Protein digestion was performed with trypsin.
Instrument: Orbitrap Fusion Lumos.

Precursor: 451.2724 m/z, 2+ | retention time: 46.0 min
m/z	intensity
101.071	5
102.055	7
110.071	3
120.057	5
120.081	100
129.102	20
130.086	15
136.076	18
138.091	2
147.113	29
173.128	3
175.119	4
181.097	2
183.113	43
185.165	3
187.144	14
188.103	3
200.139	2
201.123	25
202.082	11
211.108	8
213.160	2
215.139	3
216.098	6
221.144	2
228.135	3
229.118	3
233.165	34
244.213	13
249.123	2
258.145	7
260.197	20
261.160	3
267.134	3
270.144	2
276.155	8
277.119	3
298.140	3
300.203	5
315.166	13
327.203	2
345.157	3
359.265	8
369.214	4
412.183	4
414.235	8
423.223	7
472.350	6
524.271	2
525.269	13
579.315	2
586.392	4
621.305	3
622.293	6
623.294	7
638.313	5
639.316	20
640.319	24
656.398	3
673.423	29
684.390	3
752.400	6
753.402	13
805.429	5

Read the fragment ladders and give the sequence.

In neutral form, the 2+ precursor at m/z 451.2724 has a mass of 900.530 Da.

Reading from the C-terminal end, the y series starts at water plus a proton (19.018):
y1 147.113: +128.095 = K
y2 260.197: +113.084 = L/I
y3 359.265: +99.068 = V
y4 472.350: +113.085 = L/I
y5 586.392: +114.042 = N
y6 673.423: +87.031 = S
Whole peptide (MH+) minus the last y ion: 228.11 = tentatively D + L/I, or E + V, order unknown

Sequence with mass gaps: [228.11]SNLVLK. L is written for L/I.

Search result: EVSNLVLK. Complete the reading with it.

228.11 = EV (calculated 228.111)
Whole peptide: calculated 900.528 Da, measured 900.530.

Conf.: near certain
Peak assignments: a1 102.055, y1-H2O 129.102, y1-NH3 130.086, y1 147.113, a2 201.123, b2-H2O 211.108, b2 229.118, y2 260.197, b3-H2O 298.140, int(SNL) 315.166, int(NLV) 327.203, y3 359.265, b4-H2O 412.183, int(VSNL) 414.235, y4 472.350, b5-H2O 525.269, y5 586.392, y6-NH3 656.398, y6 673.423